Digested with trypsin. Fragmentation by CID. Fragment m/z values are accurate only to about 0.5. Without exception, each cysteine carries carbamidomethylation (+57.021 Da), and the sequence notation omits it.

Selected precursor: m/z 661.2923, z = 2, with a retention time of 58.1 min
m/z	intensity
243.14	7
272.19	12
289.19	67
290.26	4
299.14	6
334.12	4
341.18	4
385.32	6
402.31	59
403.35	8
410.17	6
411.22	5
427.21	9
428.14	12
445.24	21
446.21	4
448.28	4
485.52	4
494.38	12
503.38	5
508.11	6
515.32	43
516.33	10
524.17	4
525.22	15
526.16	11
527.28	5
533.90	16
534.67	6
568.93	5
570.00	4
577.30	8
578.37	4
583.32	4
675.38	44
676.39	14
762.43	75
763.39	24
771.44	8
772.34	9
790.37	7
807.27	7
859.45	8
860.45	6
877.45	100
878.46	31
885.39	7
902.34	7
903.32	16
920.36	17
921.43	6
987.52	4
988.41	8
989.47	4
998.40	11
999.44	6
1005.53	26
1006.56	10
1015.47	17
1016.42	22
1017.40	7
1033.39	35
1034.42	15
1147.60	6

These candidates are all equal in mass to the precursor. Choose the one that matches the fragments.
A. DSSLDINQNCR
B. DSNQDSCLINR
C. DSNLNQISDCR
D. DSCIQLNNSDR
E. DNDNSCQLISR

B, namely DSNQDSCLINR. b and y ions matched in the spectrum: 7 for A, 13 for B, 5 for C, 2 for D and 1 for E.

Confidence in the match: 0.99
Labelled peaks: 272.19 y_2-17 | 289.19 y_2 | 299.14 b_3-18 | 385.32 y_3-17 | 402.31 y_3 | 403.35 y_3+i | 427.21 b_4-18 | 428.14 b_4-17 | 445.24 b_4 | 446.21 b_4+i | 494.38 y_8-18^2 | 503.38 y_8^2 | 515.32 y_4 | 516.33 y_4+i | 675.38 y_5 | 676.39 y_5+i | 762.43 y_6 | 763.39 y_6+i | 790.37 b_7-17 | 807.27 b_7 | 859.45 y_7-18 | 877.45 y_7 | 878.46 y_7+i | 902.34 b_8-18 | 903.32 b_8-17 | 920.36 b_8 | 921.43 b_8+i | 987.52 y_8-18 | 988.41 y_8-17 | 989.47 y_8-17+i | 1005.53 y_8 | 1006.56 y_8+i | 1015.47 b_9-18 | 1016.42 b_9-17 | 1017.40 b_9-17+i | 1033.39 b_9 | 1034.42 b_9+i | 1147.60 b_10